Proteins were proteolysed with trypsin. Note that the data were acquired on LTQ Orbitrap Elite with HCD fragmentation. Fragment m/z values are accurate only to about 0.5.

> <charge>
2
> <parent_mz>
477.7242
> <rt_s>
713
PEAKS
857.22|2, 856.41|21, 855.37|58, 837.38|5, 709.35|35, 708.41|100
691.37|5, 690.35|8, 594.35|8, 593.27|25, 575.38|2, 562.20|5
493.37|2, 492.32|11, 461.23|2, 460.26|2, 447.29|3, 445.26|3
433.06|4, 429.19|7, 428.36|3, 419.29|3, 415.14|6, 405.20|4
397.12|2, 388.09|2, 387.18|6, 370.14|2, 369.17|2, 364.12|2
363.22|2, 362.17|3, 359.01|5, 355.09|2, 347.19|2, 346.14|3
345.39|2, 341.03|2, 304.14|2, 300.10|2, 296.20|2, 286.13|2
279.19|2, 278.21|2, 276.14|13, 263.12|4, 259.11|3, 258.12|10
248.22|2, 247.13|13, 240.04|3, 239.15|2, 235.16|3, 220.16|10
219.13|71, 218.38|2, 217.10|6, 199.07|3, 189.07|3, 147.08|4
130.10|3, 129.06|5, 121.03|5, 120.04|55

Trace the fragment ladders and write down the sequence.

In neutral form, the 2+ precursor at m/z 477.7242 has a mass of 953.434 Da.

From the C-terminus, the y series, with water plus one proton (19.018) as its origin:
y1 147.08: +128.06 = K/Q
y2 276.14: +129.06 = E
y3 405.20: +129.06 = E
y4 492.32: +87.12 = S
y5 593.27: +100.95 = T
y6 708.41: +115.14 = D
y7 855.37: +146.96 = F
Whole peptide (MH+) minus the last y ion: 99.07 = V

b series, N-terminal residue first, counted from a proton (1.007):
b2 247.13: +246.12 = a mass that would fit D + M, or F + V, or M(+15.99) + V
b3 362.17: +115.04 = D

Peptide match VFDTSEEK; calc. mass 953.434 Da. These steps cannot tell K from Q.

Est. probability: 99%
Interpreted peaks: {"120.04": "immonium F", "129.06": "y1-H2O", "147.08": "y1", "219.13": "a2", "247.13": "b2", "258.12": "y2-H2O", "276.14": "y2", "362.17": "b3", "387.18": "y3-H2O", "405.20": "y3", "445.26": "b4-H2O", "492.32": "y4", "493.37": "y4 M+1", "593.27": "y5", "594.35": "y5 M+1", "690.35": "y6-H2O", "708.41": "y6", "709.35": "y6 M+1", "837.38": "y7-H2O", "855.37": "y7", "856.41": "y7 M+1"}